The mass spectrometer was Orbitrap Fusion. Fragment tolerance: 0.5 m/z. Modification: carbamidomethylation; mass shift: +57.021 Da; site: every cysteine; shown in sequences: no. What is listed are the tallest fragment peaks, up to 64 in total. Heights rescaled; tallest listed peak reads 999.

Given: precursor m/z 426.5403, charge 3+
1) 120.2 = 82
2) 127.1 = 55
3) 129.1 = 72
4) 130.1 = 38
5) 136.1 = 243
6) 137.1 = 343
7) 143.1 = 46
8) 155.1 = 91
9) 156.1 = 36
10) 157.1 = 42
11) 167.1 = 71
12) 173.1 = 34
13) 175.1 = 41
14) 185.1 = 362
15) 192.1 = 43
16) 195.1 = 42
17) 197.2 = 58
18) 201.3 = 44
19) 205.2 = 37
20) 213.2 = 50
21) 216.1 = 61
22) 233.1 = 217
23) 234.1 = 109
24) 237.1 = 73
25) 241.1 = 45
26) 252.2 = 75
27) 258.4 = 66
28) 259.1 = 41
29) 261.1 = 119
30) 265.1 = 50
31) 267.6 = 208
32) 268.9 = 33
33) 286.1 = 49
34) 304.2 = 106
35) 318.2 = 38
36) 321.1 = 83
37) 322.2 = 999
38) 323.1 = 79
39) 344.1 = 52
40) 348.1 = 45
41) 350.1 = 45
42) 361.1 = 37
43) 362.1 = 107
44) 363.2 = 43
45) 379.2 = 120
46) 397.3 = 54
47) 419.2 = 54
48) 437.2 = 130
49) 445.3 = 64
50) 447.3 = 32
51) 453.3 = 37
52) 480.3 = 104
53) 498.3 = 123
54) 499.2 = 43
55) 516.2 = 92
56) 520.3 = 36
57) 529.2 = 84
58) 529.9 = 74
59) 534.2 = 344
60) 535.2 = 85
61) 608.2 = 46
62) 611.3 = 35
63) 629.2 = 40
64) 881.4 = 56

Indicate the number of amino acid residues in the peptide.
Number of residues: 10.

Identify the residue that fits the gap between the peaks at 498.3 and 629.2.
The gap is 130.9, which matches methionine (M), residue mass 131.0.

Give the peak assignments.
185.1 y1 +R(+10.01), 322.2 y2 +H, 437.2 y3 +D, 534.2 y4 +P, 267.6 y4^2, 261.1 y6^3 +MD, 881.4 y7 +T, 397.3 b3 +K(+8.01)PY, 498.3 b4 +T, 629.2 b5 +M, 167.1 y1-H2O, 304.2 y2-H2O, 419.2 y3-H2O, 516.2 y4-H2O, 216.1 b2-H2O, 379.2 b3-H2O, 480.3 b4-H2O, 611.3 b5-H2O, 136.1 Y immonium, 499.2 b4 13C, 535.2 y4 13C

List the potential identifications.
K(+8.01)PYTMDPDHR(+10.01) (prob. 99%)